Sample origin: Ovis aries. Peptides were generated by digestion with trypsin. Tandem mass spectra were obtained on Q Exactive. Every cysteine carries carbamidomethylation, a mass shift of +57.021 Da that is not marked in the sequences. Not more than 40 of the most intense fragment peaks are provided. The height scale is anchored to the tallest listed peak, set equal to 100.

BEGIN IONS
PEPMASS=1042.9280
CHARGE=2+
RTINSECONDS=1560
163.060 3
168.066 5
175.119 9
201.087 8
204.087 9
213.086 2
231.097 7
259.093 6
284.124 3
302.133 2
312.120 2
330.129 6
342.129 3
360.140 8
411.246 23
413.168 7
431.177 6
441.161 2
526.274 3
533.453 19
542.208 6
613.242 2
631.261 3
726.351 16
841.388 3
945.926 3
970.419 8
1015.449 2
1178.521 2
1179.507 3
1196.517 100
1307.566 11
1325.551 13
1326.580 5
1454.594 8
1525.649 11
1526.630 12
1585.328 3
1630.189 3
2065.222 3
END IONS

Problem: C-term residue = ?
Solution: It is arginine (R).

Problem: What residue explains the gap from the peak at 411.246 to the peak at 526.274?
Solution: Gap of 115.028 observed, consistent with residue mass 115.027 for aspartate (D).

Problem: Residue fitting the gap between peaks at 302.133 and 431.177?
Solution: A gap of 129.044 fits glutamate (E), residue mass 129.043.

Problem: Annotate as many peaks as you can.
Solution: y1 +R 175.119, y3 +HV 411.246, y4 +D 526.274, y6 +AE 726.351, y7 +D 841.388, y8 +E 970.419, y10 +PE 1196.517, y11 +E 1325.551, y12 +E 1454.594, y13 +A 1525.649, b2 +AE 201.087, b3 +T 302.133, b4 +E 431.177, b6 +EA 631.261, y10-H2O 1178.521, y10-NH3 1179.507, y11-H2O 1307.566, b3-H2O 284.124, b4-H2O 413.168, b5-H2O 542.208, b6-H2O 613.242, int. ET-H2O 213.086, int. ET 231.097, int. EE 259.093, int. EEA-H2O 312.120, int. EEA 330.129, int. ETE-H2O 342.129, int. ETE 360.140

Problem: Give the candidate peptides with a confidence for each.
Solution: AETEEAEEPEEDAEDHVR
Est. probability: 0.99

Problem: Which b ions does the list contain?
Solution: b2, b3, b4 and b6.

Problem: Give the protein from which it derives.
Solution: Microtubule associated protein 1B (MAP1B, A0AC11CHJ8), residues 943 to 960; number of other genes with the same peptide: 1.

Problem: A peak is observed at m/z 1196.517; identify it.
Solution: m/z 1196.517: y10, the last 10 residues (PEEDAEDHVR), charge 1+.